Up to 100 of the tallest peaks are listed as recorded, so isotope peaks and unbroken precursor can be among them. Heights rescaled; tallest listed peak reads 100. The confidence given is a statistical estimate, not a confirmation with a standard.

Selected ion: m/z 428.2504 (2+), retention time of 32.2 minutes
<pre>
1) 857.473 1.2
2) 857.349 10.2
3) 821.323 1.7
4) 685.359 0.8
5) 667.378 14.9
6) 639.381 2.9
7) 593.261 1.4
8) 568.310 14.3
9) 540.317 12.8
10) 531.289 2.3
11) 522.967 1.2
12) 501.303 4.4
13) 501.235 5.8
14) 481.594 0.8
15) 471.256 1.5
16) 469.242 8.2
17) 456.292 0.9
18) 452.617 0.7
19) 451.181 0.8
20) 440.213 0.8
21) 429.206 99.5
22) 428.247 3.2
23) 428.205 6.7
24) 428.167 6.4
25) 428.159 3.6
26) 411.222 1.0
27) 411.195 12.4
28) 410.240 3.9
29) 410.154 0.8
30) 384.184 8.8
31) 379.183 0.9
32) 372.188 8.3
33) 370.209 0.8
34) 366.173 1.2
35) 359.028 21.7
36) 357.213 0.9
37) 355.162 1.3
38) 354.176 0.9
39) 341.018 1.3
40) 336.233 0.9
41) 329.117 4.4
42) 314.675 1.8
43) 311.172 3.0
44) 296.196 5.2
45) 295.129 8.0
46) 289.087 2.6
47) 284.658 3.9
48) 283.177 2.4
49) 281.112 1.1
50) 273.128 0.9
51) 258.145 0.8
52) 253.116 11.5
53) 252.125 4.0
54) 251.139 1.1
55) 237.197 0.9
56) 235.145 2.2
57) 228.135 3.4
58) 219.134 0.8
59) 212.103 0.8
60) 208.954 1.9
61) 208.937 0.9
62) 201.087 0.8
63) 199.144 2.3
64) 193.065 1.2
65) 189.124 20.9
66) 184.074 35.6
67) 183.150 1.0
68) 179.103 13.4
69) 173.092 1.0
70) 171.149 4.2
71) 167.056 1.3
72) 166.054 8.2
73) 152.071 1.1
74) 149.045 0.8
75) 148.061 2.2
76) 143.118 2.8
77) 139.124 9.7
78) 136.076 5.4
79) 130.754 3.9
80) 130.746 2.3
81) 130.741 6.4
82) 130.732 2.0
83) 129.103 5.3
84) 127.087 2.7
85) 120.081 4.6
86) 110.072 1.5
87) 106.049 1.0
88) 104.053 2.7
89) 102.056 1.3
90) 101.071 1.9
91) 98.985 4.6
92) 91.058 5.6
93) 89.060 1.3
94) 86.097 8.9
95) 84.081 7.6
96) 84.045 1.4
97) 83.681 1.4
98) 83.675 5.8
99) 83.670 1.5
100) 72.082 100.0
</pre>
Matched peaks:
72.082,imm V
84.045,imm E-H2O
84.081,imm K-NH3
102.056,imm E
189.124,y2
258.145,b2
284.658,b5++
296.196,int PVV
311.172,int NPV
354.176,b3-H2O
355.162,b3-NH3
372.188,b3
410.240,int NPVV
440.213,int ENPV
469.242,b4
540.317,a5
568.310,b5
639.381,a6
667.378,b6
Best candidate: KENPVVVA, probability 0.85
Modified residues: none
Elemental formula: C38H66N10O12
Calculated mass: 854.4862 Da
Error: +0.1 ppm
Matched intensity: 34%
Source protein: AN1-type zinc finger protein 5 (ZFAND5, O76080)
Measured neutral mass: 854.486 Da

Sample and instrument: The sample was obtained from Homo sapiens. Sample details: material: lung tumor tissue; clinical group: non-small cell lung carcinoma; extract: MHC class I immunoprecipitation (W6/32), eluted peptides. Which protease was used? None; the peptides were measured undigested. The mass spectrometer used for acquisition was orbitrap.